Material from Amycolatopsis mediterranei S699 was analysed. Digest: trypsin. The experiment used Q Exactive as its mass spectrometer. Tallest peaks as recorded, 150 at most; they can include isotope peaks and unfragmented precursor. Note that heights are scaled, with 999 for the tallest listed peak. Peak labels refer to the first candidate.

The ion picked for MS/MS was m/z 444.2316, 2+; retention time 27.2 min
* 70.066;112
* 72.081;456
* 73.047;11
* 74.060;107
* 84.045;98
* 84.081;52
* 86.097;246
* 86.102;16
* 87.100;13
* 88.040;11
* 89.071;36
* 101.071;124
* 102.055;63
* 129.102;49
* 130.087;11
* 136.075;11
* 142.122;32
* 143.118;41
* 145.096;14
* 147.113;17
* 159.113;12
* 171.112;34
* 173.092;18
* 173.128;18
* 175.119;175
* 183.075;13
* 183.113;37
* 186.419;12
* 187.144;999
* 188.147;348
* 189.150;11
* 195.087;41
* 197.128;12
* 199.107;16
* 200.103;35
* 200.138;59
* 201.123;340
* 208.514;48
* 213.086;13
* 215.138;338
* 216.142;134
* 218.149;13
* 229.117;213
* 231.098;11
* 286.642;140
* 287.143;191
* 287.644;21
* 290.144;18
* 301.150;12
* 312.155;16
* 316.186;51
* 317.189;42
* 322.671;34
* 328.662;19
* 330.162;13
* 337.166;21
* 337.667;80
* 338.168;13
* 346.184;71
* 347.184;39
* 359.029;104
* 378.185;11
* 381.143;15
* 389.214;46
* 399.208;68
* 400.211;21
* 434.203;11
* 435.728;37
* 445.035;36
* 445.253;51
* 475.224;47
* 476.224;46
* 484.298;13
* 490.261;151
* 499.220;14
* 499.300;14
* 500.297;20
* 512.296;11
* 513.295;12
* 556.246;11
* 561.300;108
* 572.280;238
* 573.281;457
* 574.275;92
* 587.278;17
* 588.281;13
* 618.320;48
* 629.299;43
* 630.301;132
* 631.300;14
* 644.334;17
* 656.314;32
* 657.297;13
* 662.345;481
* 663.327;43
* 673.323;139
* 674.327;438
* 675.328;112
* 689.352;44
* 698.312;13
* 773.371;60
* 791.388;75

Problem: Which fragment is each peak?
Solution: 175.119 y1; 346.184 y3; 475.224 y4; 572.280 y5; 286.642 y5^2; 673.323 y6; 337.166 y6^2; 215.138 b2; 316.186 b3; 197.128 b2-H2O; 74.060 a1; 187.144 a2; 70.066 P immonium; 84.045 E-H2O immonium; 86.097 L/I immonium; 102.055 E immonium; 87.100 L/I immonium iso1; 188.147 a2 iso1; 189.150 a2 iso2

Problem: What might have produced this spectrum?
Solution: TITPENGR
Assignment confidence: 99%

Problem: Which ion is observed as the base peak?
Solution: The peak at m/z 187.144 is a2: the first 2 residues (TI), charge 1+, minus CO.